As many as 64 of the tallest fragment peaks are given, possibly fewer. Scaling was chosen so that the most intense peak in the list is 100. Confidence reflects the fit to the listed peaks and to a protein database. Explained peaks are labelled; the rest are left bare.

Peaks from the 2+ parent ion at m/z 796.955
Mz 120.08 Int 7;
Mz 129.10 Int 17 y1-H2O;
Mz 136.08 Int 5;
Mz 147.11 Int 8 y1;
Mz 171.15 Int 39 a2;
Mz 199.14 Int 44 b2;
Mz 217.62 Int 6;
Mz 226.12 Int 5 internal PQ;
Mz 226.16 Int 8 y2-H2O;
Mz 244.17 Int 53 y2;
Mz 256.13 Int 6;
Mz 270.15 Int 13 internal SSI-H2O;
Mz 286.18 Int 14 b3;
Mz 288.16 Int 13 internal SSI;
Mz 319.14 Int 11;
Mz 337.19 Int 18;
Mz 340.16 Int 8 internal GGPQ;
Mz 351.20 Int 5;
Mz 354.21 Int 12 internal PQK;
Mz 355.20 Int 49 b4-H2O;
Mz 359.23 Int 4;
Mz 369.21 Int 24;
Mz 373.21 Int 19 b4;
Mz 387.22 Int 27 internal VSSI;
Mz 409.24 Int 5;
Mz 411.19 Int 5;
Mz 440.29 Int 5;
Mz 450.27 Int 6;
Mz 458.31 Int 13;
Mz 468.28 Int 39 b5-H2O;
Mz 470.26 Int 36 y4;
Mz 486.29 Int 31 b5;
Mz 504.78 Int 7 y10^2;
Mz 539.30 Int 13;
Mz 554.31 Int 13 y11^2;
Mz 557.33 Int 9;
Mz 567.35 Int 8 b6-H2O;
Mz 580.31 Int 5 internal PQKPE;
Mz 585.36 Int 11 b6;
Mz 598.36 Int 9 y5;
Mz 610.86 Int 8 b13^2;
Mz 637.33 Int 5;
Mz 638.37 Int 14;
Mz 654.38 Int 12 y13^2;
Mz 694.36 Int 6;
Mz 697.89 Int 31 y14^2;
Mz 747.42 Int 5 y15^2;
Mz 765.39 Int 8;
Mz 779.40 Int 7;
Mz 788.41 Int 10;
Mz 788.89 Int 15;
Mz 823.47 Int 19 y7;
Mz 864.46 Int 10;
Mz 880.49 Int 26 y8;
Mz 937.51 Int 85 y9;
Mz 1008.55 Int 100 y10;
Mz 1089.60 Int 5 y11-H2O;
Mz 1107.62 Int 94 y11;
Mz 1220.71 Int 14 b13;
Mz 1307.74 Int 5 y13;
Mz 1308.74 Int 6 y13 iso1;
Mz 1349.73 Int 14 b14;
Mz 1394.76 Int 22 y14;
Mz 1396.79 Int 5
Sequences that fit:
- VVSSIVAGGPQKPEPK (0.99)
Modifications: none | Theoretical neutral mass: 1591.8934 Da | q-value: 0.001 | Taxon: Mus musculus | Peptide ends: one end was not made by the enzyme

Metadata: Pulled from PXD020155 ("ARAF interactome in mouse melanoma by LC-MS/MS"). The sample under study is from Mus musculus. Proteolysis: trypsin. The peptide ions were fragmented by HCD; the mass spectrometer was Q Exactive HF-X.